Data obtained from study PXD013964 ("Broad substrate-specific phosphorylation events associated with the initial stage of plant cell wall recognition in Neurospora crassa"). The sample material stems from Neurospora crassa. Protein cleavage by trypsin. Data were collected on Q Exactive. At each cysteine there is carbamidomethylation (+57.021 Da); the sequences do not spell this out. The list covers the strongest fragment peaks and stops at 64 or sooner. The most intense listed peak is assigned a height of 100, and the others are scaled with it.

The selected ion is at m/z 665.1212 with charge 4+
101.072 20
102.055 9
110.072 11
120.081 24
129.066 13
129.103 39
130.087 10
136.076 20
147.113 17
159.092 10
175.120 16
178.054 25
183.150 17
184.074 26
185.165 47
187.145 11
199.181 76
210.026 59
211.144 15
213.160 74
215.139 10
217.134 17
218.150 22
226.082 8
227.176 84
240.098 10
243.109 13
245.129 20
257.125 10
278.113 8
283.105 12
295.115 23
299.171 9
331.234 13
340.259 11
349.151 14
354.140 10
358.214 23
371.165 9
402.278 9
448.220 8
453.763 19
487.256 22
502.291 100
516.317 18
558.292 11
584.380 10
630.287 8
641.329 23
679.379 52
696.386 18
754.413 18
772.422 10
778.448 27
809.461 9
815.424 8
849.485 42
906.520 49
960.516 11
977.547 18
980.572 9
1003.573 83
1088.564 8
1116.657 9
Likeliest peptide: LLLPFLEATLAAGNQQQAVYNALAK
Posterior probability: 0.99
Modifications: none; Molecular formula: C122H197N31O35; Monoisotopic mass: 2656.4588 Da; Precursor mass error: -1.2 ppm; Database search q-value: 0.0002; From protein: Clathrin heavy chain (NCU02510, Q7SHV2); Taxon: Neurospora crassa; Order not shown by the fragments: P4-F5, L6-Q16
Assigned peaks: y1 = 147.113 | y2 = 218.150 | y3 = 331.234 | y4 = 402.278 | y5 = 516.317 | y6 = 679.379 | y7 = 778.448 | y8 = 849.485 | y9 = 977.547 | b2 = 227.176 | b3 = 340.259 | b5 = 584.380 | y1-H2O = 129.103 | y1-NH3 = 130.087 | y9-NH3 = 960.516 | y10-NH3 = 1088.564 | b9-H2O = 980.572 | a2 = 199.181 | internal AGN = 243.109 | internal QAV = 299.171 | internal YNA = 349.151 | internal LPF = 358.214 | internal AVYN = 448.220 | internal PFLE = 487.256 | internal PFLEA = 558.292 | imm(Q) = 101.072 | imm(E) = 102.055 | imm(F) = 120.081 | imm(Y) = 136.076